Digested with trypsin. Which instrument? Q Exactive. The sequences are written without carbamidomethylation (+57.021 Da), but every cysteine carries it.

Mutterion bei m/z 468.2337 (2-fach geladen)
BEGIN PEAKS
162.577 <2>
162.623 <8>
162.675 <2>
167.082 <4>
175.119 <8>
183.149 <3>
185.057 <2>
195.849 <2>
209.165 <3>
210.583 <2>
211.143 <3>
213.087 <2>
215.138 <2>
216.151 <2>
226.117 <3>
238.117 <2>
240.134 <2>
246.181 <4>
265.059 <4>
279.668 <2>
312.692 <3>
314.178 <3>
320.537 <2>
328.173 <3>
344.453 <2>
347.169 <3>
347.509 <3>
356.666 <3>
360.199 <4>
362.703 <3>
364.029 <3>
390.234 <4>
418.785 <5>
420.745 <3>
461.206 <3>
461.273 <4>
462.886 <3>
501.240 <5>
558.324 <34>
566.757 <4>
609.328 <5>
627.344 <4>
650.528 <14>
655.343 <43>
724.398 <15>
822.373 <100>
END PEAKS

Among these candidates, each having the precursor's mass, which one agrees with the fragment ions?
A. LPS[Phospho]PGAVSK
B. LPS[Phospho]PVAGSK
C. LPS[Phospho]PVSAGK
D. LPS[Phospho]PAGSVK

Candidate D, LPS[Phospho]PAGSVK.

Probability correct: 99%
Peak annotations: y2 246.181, y4 390.234, y5 461.273, y6 558.324, y6^2 279.668, y8 822.373, b2 211.143, y7-H3PO4 627.344, y7-H3PO4^2 314.178, y8-H3PO4 724.398, y8-H3PO4^2 362.703, a2 183.149, PAG internal 226.117, PS[Phospho] internal 265.059